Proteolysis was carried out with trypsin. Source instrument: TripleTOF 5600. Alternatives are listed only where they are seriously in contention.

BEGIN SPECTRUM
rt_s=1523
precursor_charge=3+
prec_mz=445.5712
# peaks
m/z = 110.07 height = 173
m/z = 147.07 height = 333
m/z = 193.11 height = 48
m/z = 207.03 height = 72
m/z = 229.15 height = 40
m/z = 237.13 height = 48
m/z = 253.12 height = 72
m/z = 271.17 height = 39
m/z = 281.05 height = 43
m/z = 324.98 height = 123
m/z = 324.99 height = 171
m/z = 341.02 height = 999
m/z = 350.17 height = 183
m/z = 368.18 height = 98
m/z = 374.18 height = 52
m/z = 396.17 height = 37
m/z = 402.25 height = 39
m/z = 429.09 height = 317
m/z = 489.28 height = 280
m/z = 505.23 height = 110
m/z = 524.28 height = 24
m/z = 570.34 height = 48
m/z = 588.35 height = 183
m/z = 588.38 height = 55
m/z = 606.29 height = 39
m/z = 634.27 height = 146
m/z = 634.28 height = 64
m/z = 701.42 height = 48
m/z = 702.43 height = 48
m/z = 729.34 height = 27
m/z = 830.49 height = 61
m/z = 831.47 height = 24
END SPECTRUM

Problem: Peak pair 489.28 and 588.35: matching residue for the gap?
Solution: The gap is 99.07, which matches valine (V), residue mass 99.07.

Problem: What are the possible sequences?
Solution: HMVHELVSNLR, probability 99%

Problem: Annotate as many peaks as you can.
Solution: 402.25 = y3; 489.28 = y4; 588.35 = y5; 701.42 = y6; 830.49 = y7; 368.18 = b3; 505.23 = b4; 253.12 = b4^2+; 634.27 = b5; 374.18 = b6^2+; 570.34 = y5-H2O; 350.17 = b3-H2O; 729.34 = b6-H2O; 110.07 = Imm-H